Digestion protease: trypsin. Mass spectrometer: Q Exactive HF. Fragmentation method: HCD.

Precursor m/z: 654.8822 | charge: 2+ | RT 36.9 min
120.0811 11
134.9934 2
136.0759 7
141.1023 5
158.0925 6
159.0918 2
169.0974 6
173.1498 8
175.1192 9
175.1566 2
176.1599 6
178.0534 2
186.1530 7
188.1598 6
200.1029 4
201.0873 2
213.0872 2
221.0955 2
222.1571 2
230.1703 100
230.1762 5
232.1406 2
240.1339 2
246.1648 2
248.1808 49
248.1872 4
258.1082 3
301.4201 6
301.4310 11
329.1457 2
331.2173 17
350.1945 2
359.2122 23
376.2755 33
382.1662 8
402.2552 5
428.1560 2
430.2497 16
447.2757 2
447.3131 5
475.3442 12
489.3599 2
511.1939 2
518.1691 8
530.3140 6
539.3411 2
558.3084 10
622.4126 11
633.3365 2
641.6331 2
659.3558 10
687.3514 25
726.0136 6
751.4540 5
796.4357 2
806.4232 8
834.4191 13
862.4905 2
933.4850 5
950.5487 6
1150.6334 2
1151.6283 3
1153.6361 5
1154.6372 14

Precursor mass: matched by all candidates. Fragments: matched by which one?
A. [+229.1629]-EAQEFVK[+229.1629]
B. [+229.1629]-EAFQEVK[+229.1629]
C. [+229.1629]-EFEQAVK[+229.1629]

Selected: A, [+229.1629]-EAQEFVK[+229.1629].

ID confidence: confident
Fragment matches: y1 at 376.2755 | y2 at 475.3442 | y3 at 622.4126 | y4 at 751.4540 | y6 at 950.5487 | b1 at 359.2122 | b2 at 430.2497 | b3 at 558.3084 | b4 at 687.3514 | b5 at 834.4191 | b6 at 933.4850 | y5-NH3 at 862.4905 | a1 at 331.2173 | a2 at 402.2552 | a3 at 530.3140 | a4 at 659.3558 | a5 at 806.4232 | AQE internal at 329.1457 | immonium F at 120.0811 | tag ion at 230.1703